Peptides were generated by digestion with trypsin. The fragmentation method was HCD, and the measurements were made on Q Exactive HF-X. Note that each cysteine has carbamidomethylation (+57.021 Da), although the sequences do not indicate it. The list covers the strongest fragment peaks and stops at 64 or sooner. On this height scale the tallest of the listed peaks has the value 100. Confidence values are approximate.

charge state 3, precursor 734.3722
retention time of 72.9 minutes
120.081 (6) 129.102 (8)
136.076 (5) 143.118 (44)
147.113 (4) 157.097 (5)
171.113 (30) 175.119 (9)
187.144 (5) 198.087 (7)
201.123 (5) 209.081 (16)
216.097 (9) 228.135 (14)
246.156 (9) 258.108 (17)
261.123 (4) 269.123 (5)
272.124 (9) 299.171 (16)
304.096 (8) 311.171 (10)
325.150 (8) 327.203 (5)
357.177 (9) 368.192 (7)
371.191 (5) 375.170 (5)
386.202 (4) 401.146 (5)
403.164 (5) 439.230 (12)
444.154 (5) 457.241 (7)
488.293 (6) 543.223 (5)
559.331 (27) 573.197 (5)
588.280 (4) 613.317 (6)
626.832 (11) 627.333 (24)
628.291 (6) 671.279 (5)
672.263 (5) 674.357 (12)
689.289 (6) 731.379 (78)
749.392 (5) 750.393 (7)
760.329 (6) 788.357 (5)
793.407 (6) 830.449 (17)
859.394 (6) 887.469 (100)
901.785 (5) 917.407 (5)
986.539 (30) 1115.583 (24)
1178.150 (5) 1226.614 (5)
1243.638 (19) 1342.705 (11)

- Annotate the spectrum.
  {"175.119": "y1 +R", "246.156": "y2 +A", "488.293": "y3 +K[GG]", "559.331": "y4 +A", "674.357": "y5 +D", "731.379": "y6 +G", "830.449": "y7 +V", "887.469": "y8 +G", "986.539": "y9 +V", "1115.583": "y10 +E", "1243.638": "y11 +Q", "1342.705": "y12 +V", "171.113": "b2 +AV", "299.171": "b3 +Q", "386.202": "b4 +S", "457.241": "b5 +A", "588.280": "b6 +M", "760.329": "b8 +GD", "859.394": "b9 +V", "1226.614": "y11-NH3", "613.317": "y11-H2O 2+", "368.192": "b4-H2O", "439.230": "b5-H2O", "143.118": "a2", "129.102": "internal VG-CO", "157.097": "internal VG", "198.087": "internal QS-H2O", "216.097": "internal QS", "228.135": "internal VQ", "258.108": "internal QE", "272.124": "internal GDV", "304.096": "internal MGD", "327.203": "internal VVQ", "357.177": "internal VQE", "371.191": "internal GDVV", "403.164": "internal MGDV"}

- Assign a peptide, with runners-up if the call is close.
  AVQSAMGDVVQEVGVGDAK[GG]AR
Reliability: confident

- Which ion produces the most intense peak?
  The peak at m/z 887.469 comes from y8, that is, the last 8 residues (GVGDAKAR), charge 1+.

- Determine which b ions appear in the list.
  b2, b3, b4, b5, b6, b8 and b9.

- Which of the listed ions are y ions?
  y1, y2, y3, y4, y5, y6, y7, y8, y9, y10, y11 and y12.